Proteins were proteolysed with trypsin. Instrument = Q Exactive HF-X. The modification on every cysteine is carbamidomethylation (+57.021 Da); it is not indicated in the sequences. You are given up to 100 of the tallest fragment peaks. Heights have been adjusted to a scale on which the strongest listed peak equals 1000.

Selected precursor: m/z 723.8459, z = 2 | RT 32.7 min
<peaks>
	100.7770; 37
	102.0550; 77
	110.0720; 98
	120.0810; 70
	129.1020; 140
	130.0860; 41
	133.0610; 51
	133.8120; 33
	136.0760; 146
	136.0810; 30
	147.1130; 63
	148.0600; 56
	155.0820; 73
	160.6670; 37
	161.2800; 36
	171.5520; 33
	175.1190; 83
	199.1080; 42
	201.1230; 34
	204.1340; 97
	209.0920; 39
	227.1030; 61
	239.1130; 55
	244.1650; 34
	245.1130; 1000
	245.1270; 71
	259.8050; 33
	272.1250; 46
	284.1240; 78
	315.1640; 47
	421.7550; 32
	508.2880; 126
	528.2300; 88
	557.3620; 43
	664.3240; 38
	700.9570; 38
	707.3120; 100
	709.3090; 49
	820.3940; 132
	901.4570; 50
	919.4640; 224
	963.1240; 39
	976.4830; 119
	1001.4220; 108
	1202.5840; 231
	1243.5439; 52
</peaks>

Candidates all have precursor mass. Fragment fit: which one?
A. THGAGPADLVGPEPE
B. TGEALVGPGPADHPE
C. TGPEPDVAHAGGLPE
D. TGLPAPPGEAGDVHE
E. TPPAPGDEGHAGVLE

Answer: A
A count of matched b and y ions gives 9 for A, 3 for B, 3 for C, 1 for D and 2 for E.

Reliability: 0.99
Marked peaks: 102.0550 imm E | 110.0720 imm H | 148.0600 y1 | 155.0820 internal-GP | 227.1030 y2-H2O | 239.1130 b2 | 245.1130 y2 | 284.1240 internal-PAD | 528.2300 y5 | 664.3240 y14-H2O++ | 707.3120 b8 | 820.3940 b9 | 901.4570 b10-H2O | 919.4640 b10 | 976.4830 b11 | 1202.5840 b13